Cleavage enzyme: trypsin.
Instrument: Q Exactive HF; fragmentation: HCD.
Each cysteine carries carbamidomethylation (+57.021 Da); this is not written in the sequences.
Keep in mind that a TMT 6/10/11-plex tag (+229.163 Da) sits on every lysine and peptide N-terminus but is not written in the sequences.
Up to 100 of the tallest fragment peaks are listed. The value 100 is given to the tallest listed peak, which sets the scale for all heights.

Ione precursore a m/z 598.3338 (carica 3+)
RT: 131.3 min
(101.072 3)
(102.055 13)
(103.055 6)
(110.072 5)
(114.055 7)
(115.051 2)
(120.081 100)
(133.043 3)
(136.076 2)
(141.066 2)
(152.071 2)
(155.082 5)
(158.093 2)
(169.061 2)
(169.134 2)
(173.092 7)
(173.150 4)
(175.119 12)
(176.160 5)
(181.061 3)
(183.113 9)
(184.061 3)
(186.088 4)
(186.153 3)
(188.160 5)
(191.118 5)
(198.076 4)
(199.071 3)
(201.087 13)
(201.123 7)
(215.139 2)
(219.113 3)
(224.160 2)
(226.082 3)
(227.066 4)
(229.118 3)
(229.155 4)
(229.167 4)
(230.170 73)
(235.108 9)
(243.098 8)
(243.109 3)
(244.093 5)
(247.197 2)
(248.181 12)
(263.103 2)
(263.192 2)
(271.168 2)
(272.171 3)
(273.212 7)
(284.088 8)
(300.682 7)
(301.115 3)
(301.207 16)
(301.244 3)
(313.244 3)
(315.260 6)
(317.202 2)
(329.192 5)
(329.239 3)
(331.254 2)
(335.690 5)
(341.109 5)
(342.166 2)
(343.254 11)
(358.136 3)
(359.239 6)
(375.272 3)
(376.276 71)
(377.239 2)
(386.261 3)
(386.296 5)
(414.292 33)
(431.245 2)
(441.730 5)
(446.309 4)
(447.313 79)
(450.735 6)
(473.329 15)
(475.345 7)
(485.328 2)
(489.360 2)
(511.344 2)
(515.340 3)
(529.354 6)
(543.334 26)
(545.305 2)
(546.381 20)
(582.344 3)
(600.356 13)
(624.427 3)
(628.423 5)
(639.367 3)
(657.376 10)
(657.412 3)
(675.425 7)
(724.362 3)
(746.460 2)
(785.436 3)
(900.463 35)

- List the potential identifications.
  AIEGGQDFAEVAK (prob. 0.99)

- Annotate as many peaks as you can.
  101.072 immonium Q
102.055 immonium E
115.051 int. GG
120.081 immonium F
158.093 int. GQ-CO
173.092 int. AE-CO
186.088 int. GQ
191.118 int. FA-CO
201.087 int. AE
201.123 int. EV-CO
219.113 int. FA
224.160 y2²⁺
229.118 int. EV
230.170 whole tag
235.108 int. DF-CO
243.109 int. GGQ
244.093 int. QD
263.103 int. DF
273.212 a1
301.115 int. GQD
301.207 b1
358.136 int. GGQD
376.276 y1
386.296 a2
414.292 b2
447.313 y2
515.340 a3
529.354 y3-NH3
543.334 b3
546.381 y3
582.344 b4-H2O
600.356 b4
639.367 b5-H2O
657.376 b5
657.412 y4-H2O
675.425 y4
746.460 y5
785.436 b6
900.463 b7

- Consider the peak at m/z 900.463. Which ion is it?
  m/z 900.463 is due to b7, that is, the first 7 residues (AIEGGQD), charge 1+.

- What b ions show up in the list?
  b1, b2, b3, b4, b5, b6 and b7.